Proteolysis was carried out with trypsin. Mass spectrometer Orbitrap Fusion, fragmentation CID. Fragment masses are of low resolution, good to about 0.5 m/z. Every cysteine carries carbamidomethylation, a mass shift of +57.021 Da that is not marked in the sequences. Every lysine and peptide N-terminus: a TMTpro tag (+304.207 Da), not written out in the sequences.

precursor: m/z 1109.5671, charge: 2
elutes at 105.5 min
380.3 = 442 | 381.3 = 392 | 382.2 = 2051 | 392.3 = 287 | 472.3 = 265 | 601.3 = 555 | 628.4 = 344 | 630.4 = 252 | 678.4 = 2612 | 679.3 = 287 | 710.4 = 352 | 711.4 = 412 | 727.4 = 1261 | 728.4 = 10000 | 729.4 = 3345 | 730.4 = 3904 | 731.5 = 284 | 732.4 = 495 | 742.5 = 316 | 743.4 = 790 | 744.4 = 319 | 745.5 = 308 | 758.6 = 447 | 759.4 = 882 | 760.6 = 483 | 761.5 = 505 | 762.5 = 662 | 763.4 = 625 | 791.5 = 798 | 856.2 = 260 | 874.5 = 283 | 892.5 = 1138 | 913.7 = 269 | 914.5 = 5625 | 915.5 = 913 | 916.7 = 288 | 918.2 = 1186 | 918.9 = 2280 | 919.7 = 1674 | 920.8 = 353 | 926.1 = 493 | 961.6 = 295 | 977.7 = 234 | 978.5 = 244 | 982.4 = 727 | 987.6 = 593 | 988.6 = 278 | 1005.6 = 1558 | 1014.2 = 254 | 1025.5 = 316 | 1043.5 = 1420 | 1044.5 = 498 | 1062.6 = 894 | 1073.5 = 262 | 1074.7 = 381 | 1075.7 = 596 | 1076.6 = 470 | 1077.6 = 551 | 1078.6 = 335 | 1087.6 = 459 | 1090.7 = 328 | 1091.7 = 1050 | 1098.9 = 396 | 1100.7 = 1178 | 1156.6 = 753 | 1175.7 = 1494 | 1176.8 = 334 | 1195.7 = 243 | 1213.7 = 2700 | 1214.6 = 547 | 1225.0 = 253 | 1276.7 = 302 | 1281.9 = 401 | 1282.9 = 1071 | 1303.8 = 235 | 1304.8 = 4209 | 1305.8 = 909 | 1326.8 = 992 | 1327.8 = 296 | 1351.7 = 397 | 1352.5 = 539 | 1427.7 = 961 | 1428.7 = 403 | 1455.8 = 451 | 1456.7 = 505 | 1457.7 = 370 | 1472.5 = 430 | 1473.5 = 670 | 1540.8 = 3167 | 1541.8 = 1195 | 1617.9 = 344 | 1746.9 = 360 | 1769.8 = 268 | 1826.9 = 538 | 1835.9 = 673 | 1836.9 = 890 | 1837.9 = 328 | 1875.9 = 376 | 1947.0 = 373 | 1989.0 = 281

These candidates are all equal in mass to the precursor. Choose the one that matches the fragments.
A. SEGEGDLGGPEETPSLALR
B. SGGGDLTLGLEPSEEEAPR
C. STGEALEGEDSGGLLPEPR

Pick B, SGGGDLTLGLEPSEEEAPR.

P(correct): 99%
Annotation:
392.3	b1
472.3	y4
601.3	y5
678.4	b5
679.3	b5 iso1
730.4	y6
731.5	y6 iso1
791.5	b6
874.5	b7-H2O
892.5	b7
914.5	y8
915.5	y8 iso1
977.7	a8
987.6	b8-H2O
1005.6	b8
1025.5	y9-H2O
1043.5	y9
1044.5	y9 iso1
1062.6	b9
1100.7	parent-H2O++
1156.6	y10
1175.7	b10
1176.8	b10 iso1
1195.7	y11-H2O
1213.7	y11
1214.6	y11 iso1
1304.8	b11
1305.8	b11 iso1
1326.8	y12
1327.8	y12 iso1
1427.7	y13
1428.7	y13 iso1
1540.8	y14
1541.8	y14 iso1
1617.9	b14
1746.9	b15
1769.8	y17
1826.9	y18
1875.9	b16
1947.0	b17